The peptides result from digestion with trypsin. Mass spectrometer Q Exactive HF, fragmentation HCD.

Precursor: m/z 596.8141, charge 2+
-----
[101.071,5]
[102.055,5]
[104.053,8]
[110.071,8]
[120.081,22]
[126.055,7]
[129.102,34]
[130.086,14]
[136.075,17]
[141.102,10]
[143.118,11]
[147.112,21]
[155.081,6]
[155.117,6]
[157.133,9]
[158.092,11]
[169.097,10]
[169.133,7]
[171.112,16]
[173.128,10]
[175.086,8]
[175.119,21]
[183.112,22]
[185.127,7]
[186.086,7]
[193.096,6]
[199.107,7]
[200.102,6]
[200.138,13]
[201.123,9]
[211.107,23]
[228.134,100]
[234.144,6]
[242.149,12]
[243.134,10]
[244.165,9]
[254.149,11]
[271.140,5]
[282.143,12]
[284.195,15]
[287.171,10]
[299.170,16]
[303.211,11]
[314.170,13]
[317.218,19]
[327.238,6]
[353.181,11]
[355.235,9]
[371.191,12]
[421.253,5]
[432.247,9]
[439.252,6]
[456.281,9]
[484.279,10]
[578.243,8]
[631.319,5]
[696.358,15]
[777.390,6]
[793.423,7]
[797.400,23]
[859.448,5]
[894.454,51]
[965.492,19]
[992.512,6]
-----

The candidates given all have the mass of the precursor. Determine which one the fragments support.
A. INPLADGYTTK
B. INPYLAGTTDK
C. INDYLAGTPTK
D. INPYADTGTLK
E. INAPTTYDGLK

Best fit: E

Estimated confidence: 99%
Fragment annotation: 129.102 y1-H2O; 130.086 y1-NH3; 136.075 Imm-Y; 141.102 int(AP-CO); 143.118 int(GL-CO); 147.112 y1; 158.092 int(NA-CO); 169.097 int(AP); 171.112 int(GL); 186.086 int(NA); 199.107 int(PT); 200.138 a2; 211.107 b2-NH3; 228.134 b2; 282.143 b3-NH3; 299.170 b3; 317.218 y3; 371.191 int(APTT); 432.247 y4; 578.243 int(PTTYD); 696.358 y6; 797.400 y7; 894.454 y8; 965.492 y9